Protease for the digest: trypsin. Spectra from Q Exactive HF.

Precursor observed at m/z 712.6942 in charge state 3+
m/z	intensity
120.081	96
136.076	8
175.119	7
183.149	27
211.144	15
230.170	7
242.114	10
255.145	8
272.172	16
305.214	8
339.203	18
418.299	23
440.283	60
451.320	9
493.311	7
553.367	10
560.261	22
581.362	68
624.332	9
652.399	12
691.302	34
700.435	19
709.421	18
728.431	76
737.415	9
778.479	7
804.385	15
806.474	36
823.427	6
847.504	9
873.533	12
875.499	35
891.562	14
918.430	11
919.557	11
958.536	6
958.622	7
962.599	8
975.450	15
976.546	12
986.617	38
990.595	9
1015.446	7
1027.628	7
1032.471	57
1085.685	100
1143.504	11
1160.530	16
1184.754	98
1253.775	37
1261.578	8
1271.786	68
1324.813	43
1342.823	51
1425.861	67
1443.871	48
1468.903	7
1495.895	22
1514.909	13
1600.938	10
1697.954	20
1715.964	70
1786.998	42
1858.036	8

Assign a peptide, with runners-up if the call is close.
[TMTpro]-LYFFTQGGNLMC[Carbamidomethyl]QPR
Estimated probability: 99%

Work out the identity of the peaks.
y1+: 175.119
y2+: 272.172
y4+: 560.261
y5+: 691.302
y6+: 804.385
y7+: 918.430
y8+: 975.450
y9+: 1032.471
y10+: 1160.530
y11+: 1261.578
b1+: 418.299
b2+: 581.362
b3+: 728.431
b4+: 875.499
b5+: 976.546
y2-NH3+: 255.145
y9-NH3+: 1015.446
y10-NH3+: 1143.504
b5-H2O+: 958.536
a2+: 553.367
a3+: 700.435
a4+: 847.504
Imm-F: 120.081
Imm-Y: 136.076
whole tag: 305.214

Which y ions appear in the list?
y1, y2, y4, y5, y6, y7, y8, y9, y10 and y11.

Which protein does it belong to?
DCC-interacting protein 13-beta (Appl2, B4F779), residues 300 to 314.

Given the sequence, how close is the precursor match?
Theory gives m/z 712.6945; the error is then -0.4 ppm.